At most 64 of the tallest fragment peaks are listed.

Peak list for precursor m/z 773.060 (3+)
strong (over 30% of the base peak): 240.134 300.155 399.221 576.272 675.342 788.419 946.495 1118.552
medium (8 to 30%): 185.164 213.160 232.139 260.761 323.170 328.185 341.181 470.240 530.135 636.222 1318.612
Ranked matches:
1. ADLVLPAATFAEGDGTLVSQEGR [90%]
Chemical formula: C100H161N27O36
Matched intensity: 86%
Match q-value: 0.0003
Measured neutral mass: 2316.158 Da
Order taken from the database: A1-L3, L5-F10, A11-E12, G13-D14, G15-T16, S19-E21, G22-R23
Labelled peaks:
mz,ion
232.139,y2+ +GR
576.272,y5+ +SQE
675.342,y6+ +V
788.419,y7+ +L
946.495,y9+ +GT
1118.552,y11+ +GD
1318.612,y13+ +AE
300.155,b3+ +ADL
399.221,b4+ +V
185.164,int. LV-CO
213.160,int. LV
240.134,int. PAA
328.185,int. DLV
341.181,int. PAAT

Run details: Protein cleavage by trypsin. The mass spectrometer used was Q Exactive, with HCD as the fragmentation method.